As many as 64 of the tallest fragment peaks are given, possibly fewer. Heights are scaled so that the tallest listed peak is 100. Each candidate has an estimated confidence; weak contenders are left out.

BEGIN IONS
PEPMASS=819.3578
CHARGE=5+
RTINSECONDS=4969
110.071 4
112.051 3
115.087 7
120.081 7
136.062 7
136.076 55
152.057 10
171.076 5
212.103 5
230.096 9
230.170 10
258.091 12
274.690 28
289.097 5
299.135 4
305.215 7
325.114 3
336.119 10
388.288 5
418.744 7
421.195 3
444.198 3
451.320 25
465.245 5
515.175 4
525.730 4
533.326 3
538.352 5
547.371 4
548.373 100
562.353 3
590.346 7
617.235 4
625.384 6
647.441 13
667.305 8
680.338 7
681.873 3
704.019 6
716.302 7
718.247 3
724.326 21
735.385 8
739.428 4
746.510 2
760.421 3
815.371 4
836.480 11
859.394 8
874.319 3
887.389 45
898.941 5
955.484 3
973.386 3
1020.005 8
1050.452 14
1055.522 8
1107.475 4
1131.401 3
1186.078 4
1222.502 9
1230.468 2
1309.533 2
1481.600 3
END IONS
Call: [+304.2071]-C[+57.0215]SDGYYGDSTAGTSSDC[+57.0215]QPC[+57.0215]PC[+57.0215]PGGSSC[+57.0215]AVVPK[+304.2071]
Match confidence: 0.90
Modifications: a TMTpro tag on the N-terminus, carbamidomethylation on C1, carbamidomethylation on C17, carbamidomethylation on C20, carbamidomethylation on C22, carbamidomethylation on C28 and a TMTpro tag on K33
Molecular formula: C154[13C]14H260N42[15N]4O62S5
Precursor mass error: -0.8 ppm
Explained intensity: 66%
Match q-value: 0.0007
Protein's organism: Homo sapiens
Residues whose order the peaks leave open: S2-D3, T10-C22, P23-A29
Peak assignments: y1 (451.320); y2 (548.373); y2(2+) (274.690); y3 (647.441); y4 (746.510); y11(2+) (681.873); b1 (465.245); b3 (667.305); b4 (724.326); b5 (887.389); b6 (1050.452); b7 (1107.475); b8 (1222.502); b9 (1309.533); a5 (859.394); int. PGG (212.103); int. PC[+57.0215]-CO (230.096); int. PC[+57.0215] (258.091); int. C[+57.0215]Q (289.097); int. PGGS (299.135); int. DGY (336.119); int. PC[+57.0215]PC[+57.0215] (515.175); imm(Y) (136.076); whole tag (305.215)
Probable second peptide in the scan: [+304.2071]-LDGQTPHEEREEAIEAFNAPNSSK[+304.2071]/4 at m/z 820.17, with b2 (533.326); y2 (538.352); b3 (590.346); y3 (625.384); y4 (739.428); y5 (836.480)

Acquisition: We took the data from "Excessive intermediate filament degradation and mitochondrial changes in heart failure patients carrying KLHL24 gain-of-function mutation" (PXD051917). Organism of origin: Homo sapiens. Cardiomyocytes were lysed in SDS, reduced, alkylated, digested with trypsin, labelled with TMTpro, pooled and split into 20 high-pH fractions. FFPE heart tissue was digested label-free. Both were run on nanoLC C18 with Orbitrap Exploris 480 DDA. The digestion used trypsin. Fragment spectra were generated by HCD and measured on Orbitrap Exploris 480.